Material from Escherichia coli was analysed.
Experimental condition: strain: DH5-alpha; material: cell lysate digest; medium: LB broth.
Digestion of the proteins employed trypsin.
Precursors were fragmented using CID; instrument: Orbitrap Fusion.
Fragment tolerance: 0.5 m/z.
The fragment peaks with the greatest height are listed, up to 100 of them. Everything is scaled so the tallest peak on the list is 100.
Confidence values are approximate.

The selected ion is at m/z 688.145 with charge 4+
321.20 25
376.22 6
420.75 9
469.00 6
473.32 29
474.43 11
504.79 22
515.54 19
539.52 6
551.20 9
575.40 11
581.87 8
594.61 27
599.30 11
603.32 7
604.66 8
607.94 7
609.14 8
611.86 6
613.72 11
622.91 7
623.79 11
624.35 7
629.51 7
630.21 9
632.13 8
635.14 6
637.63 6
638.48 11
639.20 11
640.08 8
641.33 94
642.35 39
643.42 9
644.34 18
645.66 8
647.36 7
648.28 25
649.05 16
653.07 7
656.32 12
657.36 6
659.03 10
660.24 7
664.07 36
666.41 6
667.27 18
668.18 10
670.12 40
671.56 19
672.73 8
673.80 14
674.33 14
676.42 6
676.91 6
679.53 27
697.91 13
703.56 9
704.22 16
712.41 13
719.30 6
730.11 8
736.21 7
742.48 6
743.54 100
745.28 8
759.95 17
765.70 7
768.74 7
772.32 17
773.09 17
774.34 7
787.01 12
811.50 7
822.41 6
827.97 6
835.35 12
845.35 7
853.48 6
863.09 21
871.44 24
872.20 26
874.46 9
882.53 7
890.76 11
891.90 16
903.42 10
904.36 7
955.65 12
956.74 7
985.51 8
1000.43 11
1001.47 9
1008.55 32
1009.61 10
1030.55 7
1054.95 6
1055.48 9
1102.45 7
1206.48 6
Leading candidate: (+229.16)-AMPDVPPAPTPAEPAAPVVAPAPK(+229.16)
Reliability: very high
Other candidates: none in contention
Theoretical neutral mass: 2748.5290 Da | Explained intensity: 34% | Bond coverage: 10 of 23 | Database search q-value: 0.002 | Protein: Ribonuclease E (rne, P21513) | Neutral mass: 2748.551 Da | Residues the ladder does not order: A1-D4, V5-P6, P7-A8, P9-P14, P17-V18, P21-A22
Annotated peaks:
- 376.22: y(1)+
- 473.32: y(2)+
- 641.33: y(4)+
- 321.20: y(4)++
- 712.41: y(5)+
- 811.50: y(6)+
- 575.40: y(10)++
- 871.44: y(16)++
- 955.65: y(18)++
- 644.34: b(4)+
- 1008.55: b(8)+
- 872.20: b(16)++
- 822.41: b(6)-H2O+
- 743.54: b(13)-H2O++ or b(5)+
- 474.43: y(2)+ iso1
- 642.35: y(4)+ iso1
- 1009.61: b(8)+ iso1